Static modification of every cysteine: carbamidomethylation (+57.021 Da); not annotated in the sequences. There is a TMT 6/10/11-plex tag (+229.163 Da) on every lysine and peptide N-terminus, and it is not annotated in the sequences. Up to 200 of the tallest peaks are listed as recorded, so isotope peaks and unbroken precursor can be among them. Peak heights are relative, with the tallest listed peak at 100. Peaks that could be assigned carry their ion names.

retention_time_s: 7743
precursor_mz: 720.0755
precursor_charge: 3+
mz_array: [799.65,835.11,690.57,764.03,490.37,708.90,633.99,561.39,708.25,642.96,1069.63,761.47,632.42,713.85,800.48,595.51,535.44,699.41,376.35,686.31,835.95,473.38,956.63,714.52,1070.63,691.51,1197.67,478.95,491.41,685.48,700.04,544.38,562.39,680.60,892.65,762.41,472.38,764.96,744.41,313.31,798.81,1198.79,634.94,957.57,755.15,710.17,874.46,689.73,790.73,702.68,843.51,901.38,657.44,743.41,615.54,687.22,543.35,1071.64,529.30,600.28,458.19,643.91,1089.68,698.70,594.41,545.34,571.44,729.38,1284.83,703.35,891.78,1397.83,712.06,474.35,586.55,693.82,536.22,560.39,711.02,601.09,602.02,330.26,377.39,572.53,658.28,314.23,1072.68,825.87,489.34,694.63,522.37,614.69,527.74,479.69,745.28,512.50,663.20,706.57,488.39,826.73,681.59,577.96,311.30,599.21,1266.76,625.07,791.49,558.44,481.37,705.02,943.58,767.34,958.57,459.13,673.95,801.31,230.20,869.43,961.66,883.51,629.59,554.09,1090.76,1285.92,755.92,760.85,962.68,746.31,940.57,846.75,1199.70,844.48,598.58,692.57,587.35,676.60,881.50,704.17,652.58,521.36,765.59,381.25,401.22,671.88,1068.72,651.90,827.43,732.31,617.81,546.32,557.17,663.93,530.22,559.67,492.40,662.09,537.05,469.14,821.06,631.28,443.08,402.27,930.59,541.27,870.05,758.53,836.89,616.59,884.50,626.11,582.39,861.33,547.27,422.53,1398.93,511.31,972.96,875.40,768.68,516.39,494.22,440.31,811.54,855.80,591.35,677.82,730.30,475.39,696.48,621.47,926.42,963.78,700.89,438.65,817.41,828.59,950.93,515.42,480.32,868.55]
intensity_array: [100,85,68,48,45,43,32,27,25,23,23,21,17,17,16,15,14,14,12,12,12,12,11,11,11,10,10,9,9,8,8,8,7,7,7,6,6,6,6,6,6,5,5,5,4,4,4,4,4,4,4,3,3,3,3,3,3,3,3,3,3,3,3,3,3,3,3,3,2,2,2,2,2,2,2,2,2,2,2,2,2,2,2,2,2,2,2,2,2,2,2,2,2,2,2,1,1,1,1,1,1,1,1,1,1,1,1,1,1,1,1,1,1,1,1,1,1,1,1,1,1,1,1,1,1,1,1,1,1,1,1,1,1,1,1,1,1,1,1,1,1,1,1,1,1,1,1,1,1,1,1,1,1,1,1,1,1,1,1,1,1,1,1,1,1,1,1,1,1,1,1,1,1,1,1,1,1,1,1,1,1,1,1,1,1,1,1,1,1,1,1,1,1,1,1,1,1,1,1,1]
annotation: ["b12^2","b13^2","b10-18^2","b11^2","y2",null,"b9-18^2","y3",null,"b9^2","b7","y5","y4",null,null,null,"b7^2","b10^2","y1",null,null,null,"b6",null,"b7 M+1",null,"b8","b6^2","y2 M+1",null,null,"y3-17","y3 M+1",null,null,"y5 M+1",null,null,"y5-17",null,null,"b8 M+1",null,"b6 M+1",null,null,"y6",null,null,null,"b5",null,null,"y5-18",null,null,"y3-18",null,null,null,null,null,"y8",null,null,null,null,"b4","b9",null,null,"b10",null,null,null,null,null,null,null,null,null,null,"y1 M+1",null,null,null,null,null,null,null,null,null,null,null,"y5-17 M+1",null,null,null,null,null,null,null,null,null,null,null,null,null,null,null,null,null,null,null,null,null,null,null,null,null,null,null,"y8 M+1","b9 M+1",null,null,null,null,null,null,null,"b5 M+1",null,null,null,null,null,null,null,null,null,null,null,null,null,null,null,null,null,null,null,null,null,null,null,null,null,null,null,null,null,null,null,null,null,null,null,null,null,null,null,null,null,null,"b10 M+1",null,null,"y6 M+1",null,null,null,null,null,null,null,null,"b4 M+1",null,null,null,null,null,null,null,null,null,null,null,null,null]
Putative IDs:
* EELQNLIQSLEAANK	0.99
PTMs: only the fixed ones
Chemical formula: C88[13C]8H162N22[15N]2O31
Calculated mass: 2157.2047 Da
Error: -0.0 ppm
Bond coverage: 11 of 14
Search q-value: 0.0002
Protein's organism: Homo sapiens
Measured neutral mass: 2157.205 Da
Residues whose order the peaks leave open: E1-Q4

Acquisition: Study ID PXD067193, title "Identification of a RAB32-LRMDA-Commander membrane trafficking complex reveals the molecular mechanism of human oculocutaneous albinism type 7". Biological source: Homo sapiens. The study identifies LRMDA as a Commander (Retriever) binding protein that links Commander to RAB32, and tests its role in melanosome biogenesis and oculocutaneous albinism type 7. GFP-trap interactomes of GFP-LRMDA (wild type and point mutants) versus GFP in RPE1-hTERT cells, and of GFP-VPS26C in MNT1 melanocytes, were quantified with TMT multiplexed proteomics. Conditions of this sample: material: GFP-trap pulldown from cultured cells; treatment: GFP-trap pull-down; method: TMT 10plex, high-pH fractionated, SPS-MS3, Proteome Discoverer result file. Protein cleavage by trypsin. The data were collected using CID fragmentation. Fragment tolerance: 0.5 m/z.